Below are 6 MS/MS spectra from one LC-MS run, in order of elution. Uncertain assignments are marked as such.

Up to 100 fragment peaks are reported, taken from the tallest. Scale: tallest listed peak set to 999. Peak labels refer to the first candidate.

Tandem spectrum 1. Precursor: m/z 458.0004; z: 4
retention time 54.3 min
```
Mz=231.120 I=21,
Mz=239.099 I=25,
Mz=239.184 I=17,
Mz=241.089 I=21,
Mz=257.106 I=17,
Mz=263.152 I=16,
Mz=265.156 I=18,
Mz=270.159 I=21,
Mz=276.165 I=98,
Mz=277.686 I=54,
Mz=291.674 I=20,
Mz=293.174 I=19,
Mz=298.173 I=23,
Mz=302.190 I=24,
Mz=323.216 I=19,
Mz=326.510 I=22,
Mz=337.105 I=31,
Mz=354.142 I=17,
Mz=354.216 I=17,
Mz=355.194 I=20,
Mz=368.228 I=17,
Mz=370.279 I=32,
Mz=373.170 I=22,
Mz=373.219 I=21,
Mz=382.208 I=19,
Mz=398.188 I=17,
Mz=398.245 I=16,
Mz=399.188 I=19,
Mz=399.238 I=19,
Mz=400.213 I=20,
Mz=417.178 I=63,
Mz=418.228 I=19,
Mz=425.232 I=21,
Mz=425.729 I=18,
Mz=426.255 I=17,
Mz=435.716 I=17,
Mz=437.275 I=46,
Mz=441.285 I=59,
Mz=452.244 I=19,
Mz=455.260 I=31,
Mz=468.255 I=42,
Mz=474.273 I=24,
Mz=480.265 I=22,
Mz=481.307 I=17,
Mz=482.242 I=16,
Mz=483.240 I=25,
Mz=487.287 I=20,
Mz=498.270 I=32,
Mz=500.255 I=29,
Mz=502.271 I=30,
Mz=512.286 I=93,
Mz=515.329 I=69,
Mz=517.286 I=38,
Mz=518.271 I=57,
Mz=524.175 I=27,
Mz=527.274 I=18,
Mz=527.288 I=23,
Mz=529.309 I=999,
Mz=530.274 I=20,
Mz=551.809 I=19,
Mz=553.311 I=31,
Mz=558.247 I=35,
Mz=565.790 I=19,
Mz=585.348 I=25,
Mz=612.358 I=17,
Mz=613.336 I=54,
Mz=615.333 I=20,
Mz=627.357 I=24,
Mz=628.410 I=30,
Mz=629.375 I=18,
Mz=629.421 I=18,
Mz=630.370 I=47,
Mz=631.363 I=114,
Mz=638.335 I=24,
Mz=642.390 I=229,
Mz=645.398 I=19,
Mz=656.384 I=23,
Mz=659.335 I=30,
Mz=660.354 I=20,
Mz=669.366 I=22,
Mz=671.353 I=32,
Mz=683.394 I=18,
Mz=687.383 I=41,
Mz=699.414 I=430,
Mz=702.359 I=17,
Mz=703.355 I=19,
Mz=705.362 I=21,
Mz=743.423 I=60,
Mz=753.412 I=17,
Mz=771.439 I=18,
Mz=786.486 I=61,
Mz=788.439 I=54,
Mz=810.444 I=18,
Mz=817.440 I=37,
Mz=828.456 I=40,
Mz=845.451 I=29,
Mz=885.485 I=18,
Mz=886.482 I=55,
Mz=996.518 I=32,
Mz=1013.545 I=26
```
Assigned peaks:
529.31	y5
699.41	y7
642.39	y6
276.17	y2
512.29	y5-NH3
613.34	b5-NH3
630.37	b5
828.46	y8
517.29	b4
498.27	y10-H2O²⁺
996.52	y10-NH3
455.26	y4-NH3
502.27	int(KEMI)
500.26	b4-NH3
1013.55	y10
298.17	int(T[Dehydrated]LT)
355.19	int(GT[Dehydrated]LT)
400.21	b6-NH3²⁺
565.79	b9²⁺
810.44	y8-H2O
265.16	y5²⁺
885.49	y9
239.18	b2-H2O
368.23	b3-H2O
612.36	b5-H2O
Interpretation: KKEMIWQGEGLGT[Dehydrated]LTR, probability 0.40; KKEMIWQGEGIGT[Dehydrated]LTR, probability 0.40
These differ only by I and L, which have the same mass.
Measured neutral mass: 1827.972 Da

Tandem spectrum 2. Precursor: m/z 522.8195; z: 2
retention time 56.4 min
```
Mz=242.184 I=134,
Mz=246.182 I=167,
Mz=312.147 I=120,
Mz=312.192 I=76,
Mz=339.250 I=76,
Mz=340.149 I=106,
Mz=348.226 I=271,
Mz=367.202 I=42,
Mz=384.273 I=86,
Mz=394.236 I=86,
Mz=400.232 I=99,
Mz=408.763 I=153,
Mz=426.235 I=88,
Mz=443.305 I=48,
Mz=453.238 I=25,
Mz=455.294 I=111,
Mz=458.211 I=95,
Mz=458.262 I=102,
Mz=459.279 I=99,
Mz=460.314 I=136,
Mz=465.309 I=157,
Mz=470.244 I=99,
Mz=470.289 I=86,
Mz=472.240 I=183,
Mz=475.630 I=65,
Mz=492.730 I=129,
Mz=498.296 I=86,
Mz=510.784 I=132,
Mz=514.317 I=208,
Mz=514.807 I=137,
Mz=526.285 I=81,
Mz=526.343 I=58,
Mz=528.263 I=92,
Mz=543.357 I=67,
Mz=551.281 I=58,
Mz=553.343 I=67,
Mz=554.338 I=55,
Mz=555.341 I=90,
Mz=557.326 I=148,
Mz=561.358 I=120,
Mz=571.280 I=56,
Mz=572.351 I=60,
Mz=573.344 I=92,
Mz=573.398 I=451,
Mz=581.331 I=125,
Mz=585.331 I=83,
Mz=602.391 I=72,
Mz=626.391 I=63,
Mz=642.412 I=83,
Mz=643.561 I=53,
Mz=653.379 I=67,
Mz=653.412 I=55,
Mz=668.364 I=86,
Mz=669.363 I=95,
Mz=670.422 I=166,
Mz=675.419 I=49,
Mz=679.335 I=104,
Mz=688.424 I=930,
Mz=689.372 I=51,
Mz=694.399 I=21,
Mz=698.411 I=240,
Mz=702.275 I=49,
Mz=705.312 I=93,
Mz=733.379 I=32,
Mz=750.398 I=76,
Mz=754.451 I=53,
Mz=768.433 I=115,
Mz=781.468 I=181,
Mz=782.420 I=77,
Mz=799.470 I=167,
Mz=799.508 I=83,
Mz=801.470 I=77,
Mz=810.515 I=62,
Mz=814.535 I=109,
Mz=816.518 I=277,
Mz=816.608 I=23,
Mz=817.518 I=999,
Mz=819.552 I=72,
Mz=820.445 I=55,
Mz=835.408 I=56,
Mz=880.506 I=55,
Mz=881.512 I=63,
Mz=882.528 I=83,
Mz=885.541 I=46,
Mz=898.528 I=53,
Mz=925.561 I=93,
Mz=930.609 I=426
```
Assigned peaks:
688.42	y6
573.40	y5
816.52	y7
698.41	b6
472.24	b4
246.18	y2
670.42	y6-H2O
465.31	y8²⁺
408.76	y7²⁺
557.33	a5
460.31	y4
400.23	b7²⁺
585.33	b5
880.51	b8-H2O
898.53	b8
Interpretation: DLKDIITVK, probability 0.99
PTMs: none | Measured neutral mass: 1043.624 Da | Peptide ends: one end was not made by the enzyme

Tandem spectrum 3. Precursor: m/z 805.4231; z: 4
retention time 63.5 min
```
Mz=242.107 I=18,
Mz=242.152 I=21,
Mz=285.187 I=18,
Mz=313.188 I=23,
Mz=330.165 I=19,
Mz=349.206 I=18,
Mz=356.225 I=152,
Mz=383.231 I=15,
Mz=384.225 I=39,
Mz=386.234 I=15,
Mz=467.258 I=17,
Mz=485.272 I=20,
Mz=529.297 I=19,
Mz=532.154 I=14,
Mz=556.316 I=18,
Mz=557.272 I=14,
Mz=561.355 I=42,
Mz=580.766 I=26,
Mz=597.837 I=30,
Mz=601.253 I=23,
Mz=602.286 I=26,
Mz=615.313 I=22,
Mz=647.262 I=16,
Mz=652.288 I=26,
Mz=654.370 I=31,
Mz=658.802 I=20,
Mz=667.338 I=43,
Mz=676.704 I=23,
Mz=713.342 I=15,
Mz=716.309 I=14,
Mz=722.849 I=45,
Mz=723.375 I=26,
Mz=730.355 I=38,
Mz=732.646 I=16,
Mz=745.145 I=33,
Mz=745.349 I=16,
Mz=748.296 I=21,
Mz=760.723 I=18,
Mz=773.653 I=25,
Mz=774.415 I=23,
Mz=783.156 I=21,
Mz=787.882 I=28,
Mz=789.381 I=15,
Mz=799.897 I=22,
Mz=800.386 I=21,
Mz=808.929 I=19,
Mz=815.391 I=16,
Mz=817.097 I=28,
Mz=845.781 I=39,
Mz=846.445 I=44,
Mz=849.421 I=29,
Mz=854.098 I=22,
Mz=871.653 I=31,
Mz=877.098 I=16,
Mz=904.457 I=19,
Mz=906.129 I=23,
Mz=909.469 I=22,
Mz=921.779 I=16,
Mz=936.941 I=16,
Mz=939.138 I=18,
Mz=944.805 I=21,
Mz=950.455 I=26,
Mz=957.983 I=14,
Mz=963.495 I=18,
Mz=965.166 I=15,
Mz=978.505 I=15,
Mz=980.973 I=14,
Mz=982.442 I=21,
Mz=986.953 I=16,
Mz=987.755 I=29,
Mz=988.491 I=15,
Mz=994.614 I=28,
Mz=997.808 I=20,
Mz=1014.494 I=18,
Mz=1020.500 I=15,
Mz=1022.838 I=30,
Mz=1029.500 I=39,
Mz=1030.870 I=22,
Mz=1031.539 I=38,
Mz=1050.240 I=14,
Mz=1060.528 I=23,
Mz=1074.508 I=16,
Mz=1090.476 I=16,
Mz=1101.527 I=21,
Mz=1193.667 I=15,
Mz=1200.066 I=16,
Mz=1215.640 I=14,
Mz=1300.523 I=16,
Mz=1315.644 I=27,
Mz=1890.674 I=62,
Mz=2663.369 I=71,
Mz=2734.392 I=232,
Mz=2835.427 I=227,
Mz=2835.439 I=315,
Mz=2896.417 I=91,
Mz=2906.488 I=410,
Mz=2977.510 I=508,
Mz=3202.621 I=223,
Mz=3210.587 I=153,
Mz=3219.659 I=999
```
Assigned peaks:
667.34	b8-H2O
561.36	y5
384.23	b5
313.19	b4
242.15	b3
485.27	b6
556.32	b7
349.21	y3
467.26	b6-H2O
713.34	b14-NH3²⁺
Interpretation: AGLAATAESYKQHNQDLINSSKDLTVLTTK via the M+1 peak, probability 0.25; AGLAATAESYKQHN[Deamidated]QDLINSSKDLTVLTTK, probability 0.10; AGLAATAESYKQHNQDLIN[Deamidated]SSKDLTVLTTK, probability 0.05
Measured neutral mass: 3217.663 Da (M+1 peak)

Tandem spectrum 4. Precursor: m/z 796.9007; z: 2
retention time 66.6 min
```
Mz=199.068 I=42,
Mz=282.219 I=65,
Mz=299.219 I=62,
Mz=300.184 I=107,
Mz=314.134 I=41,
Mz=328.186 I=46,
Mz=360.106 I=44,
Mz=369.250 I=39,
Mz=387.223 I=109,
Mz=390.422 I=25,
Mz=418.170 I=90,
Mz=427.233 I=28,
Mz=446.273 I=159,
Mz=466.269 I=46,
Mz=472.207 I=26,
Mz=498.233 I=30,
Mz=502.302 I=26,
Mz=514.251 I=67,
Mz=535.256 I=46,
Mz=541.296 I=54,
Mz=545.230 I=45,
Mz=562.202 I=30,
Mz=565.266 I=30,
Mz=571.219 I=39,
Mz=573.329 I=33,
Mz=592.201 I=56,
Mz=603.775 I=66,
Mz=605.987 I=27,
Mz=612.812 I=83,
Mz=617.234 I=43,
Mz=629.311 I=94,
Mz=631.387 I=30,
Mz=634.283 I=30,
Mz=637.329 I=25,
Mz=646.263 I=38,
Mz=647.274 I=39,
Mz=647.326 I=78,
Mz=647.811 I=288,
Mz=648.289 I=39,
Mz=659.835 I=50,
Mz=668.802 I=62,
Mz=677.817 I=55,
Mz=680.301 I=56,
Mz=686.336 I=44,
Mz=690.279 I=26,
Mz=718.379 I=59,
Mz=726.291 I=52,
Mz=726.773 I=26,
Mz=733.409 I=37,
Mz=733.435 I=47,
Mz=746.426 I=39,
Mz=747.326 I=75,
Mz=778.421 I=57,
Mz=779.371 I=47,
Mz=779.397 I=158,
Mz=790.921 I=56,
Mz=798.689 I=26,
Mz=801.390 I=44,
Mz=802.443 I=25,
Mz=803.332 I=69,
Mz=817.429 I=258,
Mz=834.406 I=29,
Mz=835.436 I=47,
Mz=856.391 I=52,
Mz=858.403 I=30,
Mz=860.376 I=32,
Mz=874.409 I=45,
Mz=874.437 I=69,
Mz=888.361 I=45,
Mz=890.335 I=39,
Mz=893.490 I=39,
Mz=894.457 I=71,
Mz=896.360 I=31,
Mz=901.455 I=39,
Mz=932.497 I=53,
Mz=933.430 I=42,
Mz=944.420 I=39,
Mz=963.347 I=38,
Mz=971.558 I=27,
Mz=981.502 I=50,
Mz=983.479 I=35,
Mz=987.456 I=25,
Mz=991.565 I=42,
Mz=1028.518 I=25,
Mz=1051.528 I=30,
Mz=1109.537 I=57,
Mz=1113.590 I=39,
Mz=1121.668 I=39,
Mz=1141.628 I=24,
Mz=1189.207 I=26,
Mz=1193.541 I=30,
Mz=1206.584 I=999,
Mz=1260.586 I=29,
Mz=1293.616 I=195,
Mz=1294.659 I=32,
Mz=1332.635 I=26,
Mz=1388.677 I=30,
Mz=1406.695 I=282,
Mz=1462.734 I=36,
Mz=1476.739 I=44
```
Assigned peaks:
1206.58	y10
1406.70	y12
1293.62	y11
446.27	y3
387.22	b4
1109.54	y9
733.44	y6
466.27	b5-H2O
314.13	int(SPE)
860.38	b8
1388.68	y12-H2O
Interpretation: SVISPESC[Carbamidomethyl]SSILWK, probability 0.60
Measured neutral mass: 1591.787 Da

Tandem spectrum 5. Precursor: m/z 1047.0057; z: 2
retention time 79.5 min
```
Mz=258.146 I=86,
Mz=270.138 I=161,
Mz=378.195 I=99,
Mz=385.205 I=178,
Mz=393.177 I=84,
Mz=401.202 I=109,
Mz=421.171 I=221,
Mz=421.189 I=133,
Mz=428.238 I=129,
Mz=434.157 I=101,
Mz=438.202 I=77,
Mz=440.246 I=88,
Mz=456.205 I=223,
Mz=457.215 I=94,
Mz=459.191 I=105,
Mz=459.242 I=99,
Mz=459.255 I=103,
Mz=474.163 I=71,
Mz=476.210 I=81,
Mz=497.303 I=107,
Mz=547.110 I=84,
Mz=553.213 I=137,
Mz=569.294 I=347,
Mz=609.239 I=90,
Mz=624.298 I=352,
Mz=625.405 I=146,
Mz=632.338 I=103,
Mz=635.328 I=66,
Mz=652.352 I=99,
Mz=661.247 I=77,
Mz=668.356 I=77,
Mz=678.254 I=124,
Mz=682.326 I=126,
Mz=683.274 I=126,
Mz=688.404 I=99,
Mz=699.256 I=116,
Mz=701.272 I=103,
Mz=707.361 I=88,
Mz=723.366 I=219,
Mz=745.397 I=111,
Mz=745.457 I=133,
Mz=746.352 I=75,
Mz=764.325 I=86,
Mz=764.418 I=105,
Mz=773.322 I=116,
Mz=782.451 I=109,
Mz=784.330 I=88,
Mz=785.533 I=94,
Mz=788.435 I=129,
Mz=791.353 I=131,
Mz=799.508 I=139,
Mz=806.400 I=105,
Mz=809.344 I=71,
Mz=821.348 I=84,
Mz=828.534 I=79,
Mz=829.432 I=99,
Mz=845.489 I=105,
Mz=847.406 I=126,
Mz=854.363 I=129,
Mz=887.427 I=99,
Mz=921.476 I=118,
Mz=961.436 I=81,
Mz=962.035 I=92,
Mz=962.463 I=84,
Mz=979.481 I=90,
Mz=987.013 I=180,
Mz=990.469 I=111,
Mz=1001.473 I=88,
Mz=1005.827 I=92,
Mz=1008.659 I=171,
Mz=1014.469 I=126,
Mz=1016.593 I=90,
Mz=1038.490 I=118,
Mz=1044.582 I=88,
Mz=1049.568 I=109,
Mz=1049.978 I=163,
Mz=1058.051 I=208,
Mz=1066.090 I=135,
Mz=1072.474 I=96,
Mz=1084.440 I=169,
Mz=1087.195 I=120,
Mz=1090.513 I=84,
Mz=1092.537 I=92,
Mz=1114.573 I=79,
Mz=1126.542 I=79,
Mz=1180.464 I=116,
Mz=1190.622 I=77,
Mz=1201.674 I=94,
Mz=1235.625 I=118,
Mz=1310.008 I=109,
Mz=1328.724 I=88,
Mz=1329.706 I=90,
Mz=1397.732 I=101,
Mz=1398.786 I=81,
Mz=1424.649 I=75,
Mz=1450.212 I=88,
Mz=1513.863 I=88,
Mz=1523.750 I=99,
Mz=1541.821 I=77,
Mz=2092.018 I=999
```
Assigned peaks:
624.30	y5
421.17	b4
723.37	y6
678.25	b7-H2O
1038.49	prec-NH3²⁺
1397.73	y12
1092.54	b11
609.24	b6
393.18	a4
961.44	b10-H2O
809.34	b8
Interpretation: SFGEMGSLGIIN[Deamidated]YVYENAK, probability 0.65; SFGEMGSLGIINYVYENAK via the M+1 peak, probability 0.10
Either deamidation, or the instrument picked a heavier isotope.
Measured neutral mass: 2091.997 Da

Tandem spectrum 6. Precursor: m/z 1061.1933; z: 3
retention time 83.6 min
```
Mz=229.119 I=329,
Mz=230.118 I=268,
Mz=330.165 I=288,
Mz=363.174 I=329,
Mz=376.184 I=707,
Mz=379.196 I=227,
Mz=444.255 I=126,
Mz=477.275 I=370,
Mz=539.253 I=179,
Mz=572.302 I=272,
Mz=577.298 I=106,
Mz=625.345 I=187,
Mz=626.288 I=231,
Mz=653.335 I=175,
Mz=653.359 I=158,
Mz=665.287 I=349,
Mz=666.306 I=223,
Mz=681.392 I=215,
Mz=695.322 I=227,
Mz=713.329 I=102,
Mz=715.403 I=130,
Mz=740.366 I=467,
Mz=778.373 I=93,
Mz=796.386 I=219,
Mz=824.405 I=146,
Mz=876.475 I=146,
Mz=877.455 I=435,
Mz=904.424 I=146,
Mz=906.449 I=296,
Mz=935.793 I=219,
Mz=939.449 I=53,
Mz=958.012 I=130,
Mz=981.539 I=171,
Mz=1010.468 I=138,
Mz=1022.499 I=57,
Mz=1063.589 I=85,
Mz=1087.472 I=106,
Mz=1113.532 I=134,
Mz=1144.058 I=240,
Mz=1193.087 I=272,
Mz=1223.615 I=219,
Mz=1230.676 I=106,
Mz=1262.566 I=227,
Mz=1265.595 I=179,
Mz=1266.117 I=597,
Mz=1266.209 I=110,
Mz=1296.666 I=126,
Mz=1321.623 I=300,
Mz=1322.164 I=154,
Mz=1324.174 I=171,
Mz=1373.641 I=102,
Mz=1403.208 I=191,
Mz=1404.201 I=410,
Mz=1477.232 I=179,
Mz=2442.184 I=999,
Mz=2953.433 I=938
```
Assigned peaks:
2953.43	y25
376.18	b3
877.46	b8-H2O
229.12	b2
1144.06	y19²⁺
796.39	b7
539.25	b4
1265.60	y22²⁺
1477.23	y25²⁺
1322.16	y23²⁺
1010.47	b9
1373.64	y11
778.37	b7-H2O
1022.50	y17²⁺
Interpretation: DIFYLSGVDQEESVLLLFPDAPYEHQ[Deamidated]R, probability 0.70
Measured neutral mass: 3180.558 Da

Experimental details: This sample is of Flavobacterium johnsoniae origin. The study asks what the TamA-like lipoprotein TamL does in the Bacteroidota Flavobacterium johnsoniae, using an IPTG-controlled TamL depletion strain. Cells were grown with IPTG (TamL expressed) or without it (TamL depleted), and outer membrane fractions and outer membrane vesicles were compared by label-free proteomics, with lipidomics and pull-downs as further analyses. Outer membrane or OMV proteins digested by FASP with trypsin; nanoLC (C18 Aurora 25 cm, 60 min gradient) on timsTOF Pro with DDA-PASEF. Recorded for this sample: medium: CYE medium. The proteins were cleaved with trypsin. MS instrument: timsTOF Pro.